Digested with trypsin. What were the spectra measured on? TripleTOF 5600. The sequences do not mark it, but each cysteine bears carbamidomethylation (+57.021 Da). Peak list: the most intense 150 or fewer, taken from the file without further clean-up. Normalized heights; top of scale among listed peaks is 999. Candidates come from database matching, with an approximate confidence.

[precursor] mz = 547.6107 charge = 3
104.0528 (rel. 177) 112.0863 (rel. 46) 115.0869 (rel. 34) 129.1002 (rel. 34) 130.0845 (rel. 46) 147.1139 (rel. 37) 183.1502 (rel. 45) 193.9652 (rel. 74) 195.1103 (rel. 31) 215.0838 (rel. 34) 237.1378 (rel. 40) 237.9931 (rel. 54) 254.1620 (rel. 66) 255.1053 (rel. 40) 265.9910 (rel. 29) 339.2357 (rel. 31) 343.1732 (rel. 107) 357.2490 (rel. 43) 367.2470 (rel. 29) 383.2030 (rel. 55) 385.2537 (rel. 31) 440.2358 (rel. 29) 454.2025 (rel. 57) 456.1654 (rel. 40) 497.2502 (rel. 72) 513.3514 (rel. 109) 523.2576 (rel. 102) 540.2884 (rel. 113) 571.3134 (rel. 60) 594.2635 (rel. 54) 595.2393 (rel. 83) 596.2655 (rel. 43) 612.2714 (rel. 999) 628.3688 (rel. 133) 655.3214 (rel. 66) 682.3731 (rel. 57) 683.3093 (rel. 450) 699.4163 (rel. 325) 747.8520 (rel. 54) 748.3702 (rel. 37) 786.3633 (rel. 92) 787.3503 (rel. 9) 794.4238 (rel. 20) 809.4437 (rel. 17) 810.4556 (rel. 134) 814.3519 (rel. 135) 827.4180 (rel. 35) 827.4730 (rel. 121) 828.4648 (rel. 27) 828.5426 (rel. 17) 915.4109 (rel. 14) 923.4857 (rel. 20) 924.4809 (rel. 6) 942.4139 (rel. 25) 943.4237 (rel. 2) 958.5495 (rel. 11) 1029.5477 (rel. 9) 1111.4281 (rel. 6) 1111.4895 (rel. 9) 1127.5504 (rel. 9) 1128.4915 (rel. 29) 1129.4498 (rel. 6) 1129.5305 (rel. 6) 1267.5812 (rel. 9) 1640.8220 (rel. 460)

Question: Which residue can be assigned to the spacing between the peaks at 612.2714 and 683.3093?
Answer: Gap: 71.0379 | Match: alanine (A) | Residue mass: 71.0371

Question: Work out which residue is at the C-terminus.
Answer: Lysine, written K.

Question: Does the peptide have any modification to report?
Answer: None.

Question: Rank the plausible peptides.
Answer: RPEGGDAMQADRPIK
Confidence: 99%
Could also be: none

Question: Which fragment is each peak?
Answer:
m/z 147.1139: y1
m/z 357.2490: y3
m/z 513.3514: y4
m/z 628.3688: y5
m/z 699.4163: y6
m/z 827.4730: y7
m/z 1029.5477: y9
m/z 254.1620: b2
m/z 383.2030: b3
m/z 497.2502: b5
m/z 612.2714: b6
m/z 683.3093: b7
m/z 814.3519: b8
m/z 942.4139: b9
m/z 1128.4915: b11
m/z 747.8520: b14++
m/z 130.0845: y1-NH3
m/z 810.4556: y7-NH3
m/z 1127.5504: y10-NH3
m/z 237.1378: b2-NH3
m/z 594.2635: b6-H2O
m/z 595.2393: b6-NH3
m/z 1111.4281: b11-NH3
m/z 1640.8220: p
m/z 343.1732: internal-ADR
m/z 367.2470: internal-RPI
m/z 104.0528: imm M
m/z 112.0863: imm R-NH3
m/z 943.4237: b9 isotope

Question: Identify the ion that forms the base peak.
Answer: Peak m/z 612.2714 -> b6: the first 6 residues (RPEGGD), charge 1+.

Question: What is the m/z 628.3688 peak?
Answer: Peak at m/z 628.3688, assigned y5: the last 5 residues (DRPIK), charge 1+.